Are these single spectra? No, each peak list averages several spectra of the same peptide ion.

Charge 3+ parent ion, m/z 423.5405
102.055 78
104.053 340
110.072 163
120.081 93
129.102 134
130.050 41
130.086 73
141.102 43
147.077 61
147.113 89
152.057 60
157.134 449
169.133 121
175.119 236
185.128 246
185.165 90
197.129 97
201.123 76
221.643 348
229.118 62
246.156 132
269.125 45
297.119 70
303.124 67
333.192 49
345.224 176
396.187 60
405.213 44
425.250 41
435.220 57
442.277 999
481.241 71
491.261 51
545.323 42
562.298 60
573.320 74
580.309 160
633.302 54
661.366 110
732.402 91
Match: AIVTS(+79.97)GSMPVAR
How sure: 0.45
Lower-ranked matches: AIVT(+79.97)SGSMPVAR [0.35]; AIVTSGS(+79.97)MPVAR [0.15]
Same sequence; the site is what is uncertain.
Peak labels (top candidate): 175.12 y1; 246.16 y2; 345.22 y3; 442.28 y4; 221.64 y4^2; 573.32 y5; 185.13 b2; 425.25 y4-17; 157.13 a2; 169.13 internal PV-28; 197.13 internal PV; 201.12 internal VT; 104.05 imm(M)

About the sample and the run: The analysed material came from Escherichia coli. Fragmented by HCD.